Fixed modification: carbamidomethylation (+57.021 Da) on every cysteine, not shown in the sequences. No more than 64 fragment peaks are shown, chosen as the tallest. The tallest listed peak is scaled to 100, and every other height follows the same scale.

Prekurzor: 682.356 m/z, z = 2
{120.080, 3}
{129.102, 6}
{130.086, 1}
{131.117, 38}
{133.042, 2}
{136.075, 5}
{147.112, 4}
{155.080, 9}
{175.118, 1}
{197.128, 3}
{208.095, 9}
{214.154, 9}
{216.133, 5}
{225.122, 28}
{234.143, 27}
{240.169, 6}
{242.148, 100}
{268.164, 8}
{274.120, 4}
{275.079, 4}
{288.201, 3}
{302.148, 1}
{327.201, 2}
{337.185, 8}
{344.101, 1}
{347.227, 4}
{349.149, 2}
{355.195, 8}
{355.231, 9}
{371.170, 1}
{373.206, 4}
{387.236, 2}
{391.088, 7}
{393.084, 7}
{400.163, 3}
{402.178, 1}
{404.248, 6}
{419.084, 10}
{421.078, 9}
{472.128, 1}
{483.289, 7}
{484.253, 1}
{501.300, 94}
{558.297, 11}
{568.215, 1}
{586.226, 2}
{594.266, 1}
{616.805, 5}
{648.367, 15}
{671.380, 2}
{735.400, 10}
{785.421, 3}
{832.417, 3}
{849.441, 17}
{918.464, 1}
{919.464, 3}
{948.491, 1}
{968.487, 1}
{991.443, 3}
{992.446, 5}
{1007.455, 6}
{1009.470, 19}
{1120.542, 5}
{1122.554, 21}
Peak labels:
m/z 242.148: b2
m/z 501.300: y5
m/z 225.122: b2-17
m/z 234.143: y2
m/z 1122.554: y10
m/z 1009.470: y9
m/z 849.441: y8
m/z 648.367: y6
m/z 735.400: y7
m/z 355.231: b3
m/z 214.154: a2
m/z 155.080: internal PG
m/z 355.195: internal PGIS
m/z 268.164: internal PGI
m/z 483.289: y5-18
m/z 129.102: y1-18
m/z 404.248: y4
m/z 992.446: y9-17
m/z 616.805: y11-18^2
m/z 216.133: y2-18
m/z 274.120: internal LC
m/z 147.112: y1
m/z 347.227: y3
m/z 275.079: internal CN
m/z 120.080: imm(F)
m/z 832.417: y8-17
m/z 133.042: imm(C(cam))
m/z 349.149: internal NSF
m/z 130.086: y1-17
m/z 402.178: internal QLC
m/z 302.148: internal FPG
Proposed sequence: LQLCNSFPGISK (0.99)
Calculated monoisotopic mass: 1362.6966 Da | Share of listed intensity explained: 73% | Species: Saccharomyces cerevisiae | Stretches of unproven order: L1-Q2

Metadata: The sample analysed here came from Saccharomyces cerevisiae. The sample: strain: BY4742 derivative; material: purified oligosaccharyltransferase complex; genotype: OST3 complex only (ost6 deletion, OST3 overexpression, OST4-1D4 tag); extract: tryptic peptides, EndoH deglycosylated. Protein cleavage by trypsin. Fragment spectra were generated by HCD and measured on Q Exactive.